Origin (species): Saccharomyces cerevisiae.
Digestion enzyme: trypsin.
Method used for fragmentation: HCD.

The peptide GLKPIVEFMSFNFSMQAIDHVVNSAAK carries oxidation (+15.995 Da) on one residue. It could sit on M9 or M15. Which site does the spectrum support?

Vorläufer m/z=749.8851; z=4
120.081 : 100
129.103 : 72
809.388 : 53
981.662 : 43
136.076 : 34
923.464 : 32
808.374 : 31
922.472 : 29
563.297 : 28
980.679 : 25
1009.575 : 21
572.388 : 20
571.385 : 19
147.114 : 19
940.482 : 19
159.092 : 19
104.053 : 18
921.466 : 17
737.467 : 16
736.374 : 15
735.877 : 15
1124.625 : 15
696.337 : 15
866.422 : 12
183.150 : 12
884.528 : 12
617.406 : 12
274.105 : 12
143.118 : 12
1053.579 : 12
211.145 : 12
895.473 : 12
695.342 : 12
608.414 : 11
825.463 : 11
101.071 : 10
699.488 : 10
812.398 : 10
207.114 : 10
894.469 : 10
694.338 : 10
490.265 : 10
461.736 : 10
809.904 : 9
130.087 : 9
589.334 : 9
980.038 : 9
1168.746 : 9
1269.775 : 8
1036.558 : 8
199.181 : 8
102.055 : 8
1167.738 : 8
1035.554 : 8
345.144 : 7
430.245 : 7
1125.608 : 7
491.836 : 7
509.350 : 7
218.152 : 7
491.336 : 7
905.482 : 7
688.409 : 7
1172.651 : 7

Position of the modification: M9. Written out: GLKPIVEFM[Oxidation]SFNFSMQAIDHVVNSAAK. Localization to M9 is in line with y14++ at 735.877 and y16++ at 866.422; localization to M15 is not.

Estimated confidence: probable
Ions assigned:
mz,ion
101.071,imm. Q
102.055,imm. E
104.053,imm. M
120.081,imm. F
129.103,y1-H2O
130.087,y1-NH3
143.118,a2
147.114,y1
218.152,y2
461.736,y9-H2O++
490.265,y5
491.336,b5-H2O
509.350,b5
589.334,y6
608.414,b6
688.409,y7
735.877,y14++
736.374,y14++ isotope
737.467,b7
825.463,y8
866.422,y16++
884.528,b8
922.472,y9-H2O
923.464,y9-NH3
940.482,y9
1035.554,y10-H2O
1036.558,y10-NH3
1053.579,y10
1124.625,y11